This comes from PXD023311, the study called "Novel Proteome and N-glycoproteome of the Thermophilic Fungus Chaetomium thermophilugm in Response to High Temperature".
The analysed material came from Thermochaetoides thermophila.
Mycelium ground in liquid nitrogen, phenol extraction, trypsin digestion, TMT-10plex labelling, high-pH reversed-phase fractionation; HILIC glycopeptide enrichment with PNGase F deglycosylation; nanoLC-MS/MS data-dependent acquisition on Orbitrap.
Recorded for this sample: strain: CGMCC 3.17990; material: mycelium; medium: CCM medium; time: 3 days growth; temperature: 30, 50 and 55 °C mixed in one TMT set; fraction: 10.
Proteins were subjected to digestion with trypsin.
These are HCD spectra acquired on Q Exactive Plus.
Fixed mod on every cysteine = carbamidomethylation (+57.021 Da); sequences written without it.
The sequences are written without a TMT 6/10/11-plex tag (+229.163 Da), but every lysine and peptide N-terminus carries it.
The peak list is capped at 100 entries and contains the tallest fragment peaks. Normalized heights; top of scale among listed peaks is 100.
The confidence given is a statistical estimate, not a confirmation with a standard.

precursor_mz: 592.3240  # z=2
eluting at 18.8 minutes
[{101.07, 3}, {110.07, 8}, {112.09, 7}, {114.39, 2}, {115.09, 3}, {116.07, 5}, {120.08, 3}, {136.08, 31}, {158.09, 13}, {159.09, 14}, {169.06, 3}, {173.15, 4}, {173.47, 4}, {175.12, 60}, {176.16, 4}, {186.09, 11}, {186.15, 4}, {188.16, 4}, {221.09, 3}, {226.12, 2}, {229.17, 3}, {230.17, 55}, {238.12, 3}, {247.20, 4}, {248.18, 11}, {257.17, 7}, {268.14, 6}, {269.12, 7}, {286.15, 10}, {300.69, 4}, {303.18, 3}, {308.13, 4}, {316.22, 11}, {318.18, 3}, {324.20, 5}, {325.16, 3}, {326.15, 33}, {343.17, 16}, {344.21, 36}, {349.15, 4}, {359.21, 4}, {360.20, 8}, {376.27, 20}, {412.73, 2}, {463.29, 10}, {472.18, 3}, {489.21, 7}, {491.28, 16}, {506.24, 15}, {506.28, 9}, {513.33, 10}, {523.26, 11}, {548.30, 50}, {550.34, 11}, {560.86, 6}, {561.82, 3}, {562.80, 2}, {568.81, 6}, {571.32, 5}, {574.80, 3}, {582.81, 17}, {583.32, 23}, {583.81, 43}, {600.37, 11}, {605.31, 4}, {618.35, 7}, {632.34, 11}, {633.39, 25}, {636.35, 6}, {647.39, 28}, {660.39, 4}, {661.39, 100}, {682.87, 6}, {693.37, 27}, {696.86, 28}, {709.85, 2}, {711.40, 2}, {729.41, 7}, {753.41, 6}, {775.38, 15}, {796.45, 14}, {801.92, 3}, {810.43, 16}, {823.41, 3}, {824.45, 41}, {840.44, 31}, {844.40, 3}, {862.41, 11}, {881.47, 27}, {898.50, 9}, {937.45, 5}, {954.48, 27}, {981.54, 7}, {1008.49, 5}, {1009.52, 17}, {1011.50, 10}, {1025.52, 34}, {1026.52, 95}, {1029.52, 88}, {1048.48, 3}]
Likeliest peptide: NFGLYGQR
Confidence: 0.99
Modifications: only the fixed ones; Elemental formula: C51[13C]4H83N14[15N]O14; Precursor mass error: -1.2 ppm; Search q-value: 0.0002; From protein: Aspartate aminotransferase (CTHT_0031520, G0S4M3); Location: 294-301; Species: Chaetomium thermophilum; Neutral mass: 1182.633 Da
Matched peaks:
- 101.07: immonium Q
- 112.09: immonium R-NH3
- 120.08: immonium F
- 136.08: immonium Y
- 158.09: y1-NH3
- 175.12: y1
- 186.09: internal GQ
- 221.09: internal YG
- 230.17: cleaved tag
- 286.15: y2-NH3
- 303.18: y2
- 316.22: a1
- 318.18: internal FGL
- 343.17: y3-NH3
- 344.21: b1
- 349.15: internal YGQ
- 360.20: y3
- 463.29: a2
- 491.28: b2
- 506.24: y4-NH3
- 523.26: y4
- 548.30: b3
- 583.32: precursor-H2O²⁺
- 583.81: precursor-NH3²⁺
- 633.39: a4
- 661.39: b4
- 693.37: y6
- 796.45: a5
- 823.41: y7-NH3
- 824.45: b5
- 840.44: y7
- 881.47: b6
- 981.54: a7
- 1009.52: b7